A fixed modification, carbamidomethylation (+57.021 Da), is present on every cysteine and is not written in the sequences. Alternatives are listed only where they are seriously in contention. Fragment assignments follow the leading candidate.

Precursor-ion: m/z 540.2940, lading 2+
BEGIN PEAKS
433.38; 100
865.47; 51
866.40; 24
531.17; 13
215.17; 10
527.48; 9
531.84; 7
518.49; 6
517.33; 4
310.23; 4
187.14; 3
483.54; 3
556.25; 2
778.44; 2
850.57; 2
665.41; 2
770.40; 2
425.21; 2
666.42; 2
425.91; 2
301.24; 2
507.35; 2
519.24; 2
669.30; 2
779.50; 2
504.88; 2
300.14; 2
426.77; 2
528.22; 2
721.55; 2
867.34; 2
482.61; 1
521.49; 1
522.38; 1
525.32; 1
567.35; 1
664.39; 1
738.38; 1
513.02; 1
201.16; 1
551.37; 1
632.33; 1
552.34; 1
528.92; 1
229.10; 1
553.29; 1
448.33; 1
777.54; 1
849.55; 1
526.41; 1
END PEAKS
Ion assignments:
310.23: y2
865.47: y7
433.38: y7(2+)
215.17: b2
770.40: b7
187.14: a2
531.17: precursor-18(2+)
866.40: y7 iso1
Top candidate: ITPVMLDYK
Conf.: 98%
Modified residues: none | Molecular formula: C50H82N10O14S | Intensity explained: 71% | Backbone bonds with an ion: 2 of 8

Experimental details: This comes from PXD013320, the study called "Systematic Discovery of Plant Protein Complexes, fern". The biological source of the sample is Ceratopteris richardii. Sample conditions: run type: fraction series; material: frond extract; extract: native extract, size exclusion chromatography. Digest: trypsin. The experiment used Orbitrap Fusion as its mass spectrometer. Fragment m/z values are accurate only to about 0.5.